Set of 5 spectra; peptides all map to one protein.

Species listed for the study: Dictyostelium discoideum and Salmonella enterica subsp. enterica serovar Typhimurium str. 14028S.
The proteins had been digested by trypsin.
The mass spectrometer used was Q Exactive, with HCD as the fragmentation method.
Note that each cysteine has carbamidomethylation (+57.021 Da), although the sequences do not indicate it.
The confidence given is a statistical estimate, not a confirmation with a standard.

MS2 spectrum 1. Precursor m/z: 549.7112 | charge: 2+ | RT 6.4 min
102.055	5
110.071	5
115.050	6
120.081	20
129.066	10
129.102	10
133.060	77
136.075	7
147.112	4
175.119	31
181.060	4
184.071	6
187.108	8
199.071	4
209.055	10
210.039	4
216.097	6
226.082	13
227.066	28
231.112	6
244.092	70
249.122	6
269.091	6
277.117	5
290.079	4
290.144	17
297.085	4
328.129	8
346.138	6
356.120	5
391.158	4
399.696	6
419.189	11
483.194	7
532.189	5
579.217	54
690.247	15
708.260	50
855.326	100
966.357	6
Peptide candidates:
#1 DQFECEDR, 0.99
Fragment matches:
175.119  y1
290.144  y2
419.189  y3
579.217  y4
708.260  y5
855.326  y6
244.092  b2
391.158  b3
690.247  y5-H2O
966.357  y7-NH3
483.194  y7-H2O^2
226.082  b2-H2O
227.066  b2-NH3
216.097  a2
249.122  internal FE-CO
277.117  internal FE
290.079  internal EC
102.055  E immonium
120.081  F immonium

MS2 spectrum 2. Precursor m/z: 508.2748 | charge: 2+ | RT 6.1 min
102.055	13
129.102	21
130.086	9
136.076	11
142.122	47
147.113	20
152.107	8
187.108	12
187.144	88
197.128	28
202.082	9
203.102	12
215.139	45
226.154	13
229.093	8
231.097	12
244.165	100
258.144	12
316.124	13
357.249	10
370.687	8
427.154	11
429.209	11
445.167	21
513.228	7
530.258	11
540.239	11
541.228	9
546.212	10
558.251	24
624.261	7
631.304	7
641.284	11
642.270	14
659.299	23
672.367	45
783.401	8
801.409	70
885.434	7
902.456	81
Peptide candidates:
#1 ITESNNIPK, 0.99
Fragment matches:
147.113  y1
244.165  y2
357.249  y3
672.367  y6
801.409  y7
902.456  y8
215.139  b2
659.299  b6
129.102  y1-H2O
130.086  y1-NH3
226.154  y2-H2O
783.401  y7-H2O
885.434  y8-NH3
197.128  b2-H2O
641.284  b6-H2O
642.270  b6-NH3
187.144  a2
631.304  a6
202.082  internal SN
203.102  internal TE-CO
229.093  internal NN
231.097  internal TE
316.124  internal SNN
429.209  internal SNNI
445.167  internal ESNN
102.055  E immonium

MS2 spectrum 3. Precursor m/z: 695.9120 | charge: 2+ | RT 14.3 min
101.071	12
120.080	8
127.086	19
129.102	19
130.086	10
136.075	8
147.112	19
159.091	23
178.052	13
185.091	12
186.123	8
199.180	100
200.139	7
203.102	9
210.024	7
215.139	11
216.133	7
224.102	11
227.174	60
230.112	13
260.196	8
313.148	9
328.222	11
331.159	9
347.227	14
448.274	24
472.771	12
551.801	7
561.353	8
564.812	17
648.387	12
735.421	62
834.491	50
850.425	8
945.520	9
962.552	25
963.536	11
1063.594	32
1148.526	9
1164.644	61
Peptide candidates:
#1 ILTTQVSSITSLK, 0.99
Fragment matches:
147.112  y1
260.196  y2
347.227  y3
448.274  y4
561.353  y5
648.387  y6
735.421  y7
834.491  y8
962.552  y9
1063.594  y10
1164.644  y11
227.174  b2
328.222  b3
129.102  y1-H2O
130.086  y1-NH3
945.520  y9-NH3
472.771  y9-H2O^2
199.180  a2
185.091  internal TT-H2O
203.102  internal TT
215.139  internal LT
230.112  internal TQ
313.148  internal TTQ-H2O
331.159  internal TTQ
101.071  Q immonium

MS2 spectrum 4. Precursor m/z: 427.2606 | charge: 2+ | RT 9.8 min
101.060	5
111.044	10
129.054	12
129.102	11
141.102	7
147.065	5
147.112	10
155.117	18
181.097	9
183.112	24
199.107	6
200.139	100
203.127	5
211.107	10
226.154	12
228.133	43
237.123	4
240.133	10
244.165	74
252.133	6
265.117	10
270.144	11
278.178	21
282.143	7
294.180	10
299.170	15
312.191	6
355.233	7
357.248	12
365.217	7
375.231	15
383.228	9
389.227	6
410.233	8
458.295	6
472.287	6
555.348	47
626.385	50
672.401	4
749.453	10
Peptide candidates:
#1 NLAPTLPK, 0.99
Fragment matches:
147.112  y1
244.165  y2
357.248  y3
458.295  y4
555.348  y5
278.178  y5^2
626.385  y6
228.133  b2
299.170  b3
129.102  y1-H2O
226.154  y2-H2O
211.107  b2-NH3
282.143  b3-NH3
200.139  a2
181.097  internal PT-H2O
199.107  internal PT
252.133  internal APT-H2O
270.144  internal APT
294.180  internal PTL-H2O
312.191  internal PTL
383.228  internal LAPT

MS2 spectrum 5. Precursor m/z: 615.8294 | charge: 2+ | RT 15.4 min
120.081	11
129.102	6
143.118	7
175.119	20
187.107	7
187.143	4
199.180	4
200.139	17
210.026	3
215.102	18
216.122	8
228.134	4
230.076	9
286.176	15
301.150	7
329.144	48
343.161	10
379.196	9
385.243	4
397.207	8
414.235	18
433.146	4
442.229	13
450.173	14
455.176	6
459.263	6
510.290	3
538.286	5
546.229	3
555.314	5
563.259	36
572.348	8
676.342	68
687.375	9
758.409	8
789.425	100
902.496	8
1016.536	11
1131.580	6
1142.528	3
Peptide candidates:
#1 VDNILILCDR, 0.99
Fragment matches:
175.119  y1
450.173  y3
563.259  y4
676.342  y5
789.425  y6
1131.580  y9
215.102  b2
329.144  b3
442.229  b4
555.314  b5
433.146  y3-NH3
546.229  y4-NH3
538.286  b5-NH3
187.107  a2
301.150  a3
414.235  a4
200.139  internal NI-CO
228.134  internal NI
230.076  internal DN
343.161  internal DNI

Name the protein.
WD40 repeat-containing protein (DDB_G0293070, Q54CB5, Dictyostelium discoideum).